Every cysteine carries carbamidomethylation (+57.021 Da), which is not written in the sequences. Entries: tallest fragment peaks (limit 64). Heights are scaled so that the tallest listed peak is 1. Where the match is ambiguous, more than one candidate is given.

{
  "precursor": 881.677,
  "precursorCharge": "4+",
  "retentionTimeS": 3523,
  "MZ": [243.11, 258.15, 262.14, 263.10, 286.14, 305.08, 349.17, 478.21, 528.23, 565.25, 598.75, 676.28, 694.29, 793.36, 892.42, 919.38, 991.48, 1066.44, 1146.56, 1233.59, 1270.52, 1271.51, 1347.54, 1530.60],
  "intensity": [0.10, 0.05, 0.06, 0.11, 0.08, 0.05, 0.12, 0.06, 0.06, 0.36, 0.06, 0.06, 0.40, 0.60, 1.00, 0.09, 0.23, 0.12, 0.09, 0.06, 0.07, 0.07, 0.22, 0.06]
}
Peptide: DGINQPHALAEEATFINHNFANQVVVESESDK
ID confidence: 90%
Share of listed intensity explained: 80%
Bond coverage: 12 of 31
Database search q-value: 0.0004
Protein: Eukaryotic translation initiation factor 3 subunit D (SMACR_00329, A0A8S9A703)
Location: 338-369
Precursor neutral mass: 3522.679 Da
Order taken from the database: D1-I3, N4-Q5, P6-E11, E12-A21, N22-Q23, D31-K32
Peak identities:
m/z 262.14: y2+
m/z 349.17: y3+
m/z 478.21: y4+
m/z 565.25: y5+
m/z 694.29: y6+
m/z 793.36: y7+
m/z 892.42: y8+
m/z 991.48: y9+
m/z 1233.59: y11+
m/z 286.14: b3+
m/z 528.23: b5+
m/z 1146.56: b11+
m/z 676.28: y6-H2O+
m/z 258.15: a3+
m/z 243.11: internal-NQ

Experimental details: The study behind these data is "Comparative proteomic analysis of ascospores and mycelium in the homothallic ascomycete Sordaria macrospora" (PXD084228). The specimen is from Sordaria macrospora. Sample details: genotype: wild type; medium: SWG medium. Peptides were produced with trypsin as the protease. Mass spectrometer: Q Exactive HF. Fragmentation method: HCD.